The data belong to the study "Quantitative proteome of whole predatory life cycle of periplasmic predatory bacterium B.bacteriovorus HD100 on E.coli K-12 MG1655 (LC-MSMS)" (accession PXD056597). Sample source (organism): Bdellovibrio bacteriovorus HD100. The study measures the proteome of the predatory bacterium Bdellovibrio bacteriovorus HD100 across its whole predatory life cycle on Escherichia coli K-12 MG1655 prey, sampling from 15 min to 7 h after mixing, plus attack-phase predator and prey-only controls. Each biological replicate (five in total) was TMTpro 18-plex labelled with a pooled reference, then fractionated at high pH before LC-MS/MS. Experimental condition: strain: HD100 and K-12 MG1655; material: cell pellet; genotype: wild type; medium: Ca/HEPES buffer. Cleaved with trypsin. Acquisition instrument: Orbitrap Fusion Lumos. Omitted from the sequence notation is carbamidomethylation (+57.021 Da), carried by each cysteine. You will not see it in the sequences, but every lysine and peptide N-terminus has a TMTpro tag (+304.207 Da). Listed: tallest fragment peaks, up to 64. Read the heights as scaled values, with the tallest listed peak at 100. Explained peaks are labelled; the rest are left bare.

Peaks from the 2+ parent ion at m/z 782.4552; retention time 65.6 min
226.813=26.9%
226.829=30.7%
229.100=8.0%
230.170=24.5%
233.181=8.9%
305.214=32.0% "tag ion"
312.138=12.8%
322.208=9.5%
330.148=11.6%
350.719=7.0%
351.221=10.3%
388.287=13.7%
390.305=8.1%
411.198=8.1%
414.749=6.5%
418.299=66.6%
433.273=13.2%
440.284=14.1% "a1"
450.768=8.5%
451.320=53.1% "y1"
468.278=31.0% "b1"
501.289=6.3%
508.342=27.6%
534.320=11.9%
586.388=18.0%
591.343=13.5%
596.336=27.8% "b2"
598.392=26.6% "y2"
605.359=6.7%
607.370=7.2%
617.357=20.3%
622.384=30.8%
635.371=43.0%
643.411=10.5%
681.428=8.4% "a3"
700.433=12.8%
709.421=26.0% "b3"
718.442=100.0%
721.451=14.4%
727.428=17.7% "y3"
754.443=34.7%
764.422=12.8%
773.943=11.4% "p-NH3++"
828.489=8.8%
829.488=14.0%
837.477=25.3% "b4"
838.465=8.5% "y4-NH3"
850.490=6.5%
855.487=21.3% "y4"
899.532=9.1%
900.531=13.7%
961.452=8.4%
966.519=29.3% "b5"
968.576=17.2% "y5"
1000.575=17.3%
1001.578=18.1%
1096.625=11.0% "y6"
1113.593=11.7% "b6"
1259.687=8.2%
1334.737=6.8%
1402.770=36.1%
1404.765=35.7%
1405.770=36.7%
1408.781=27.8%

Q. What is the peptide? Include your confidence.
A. YQLQEFK (near certain)
Probable co-eluting peptide: LPAGGQATPMTYEVNGK (3+), giving y2 508.342, b3 586.388, y3 622.384, b4 643.411, b5 700.433, y4 721.451, b6 828.489, y5 850.490, b7 899.532, b8 1000.575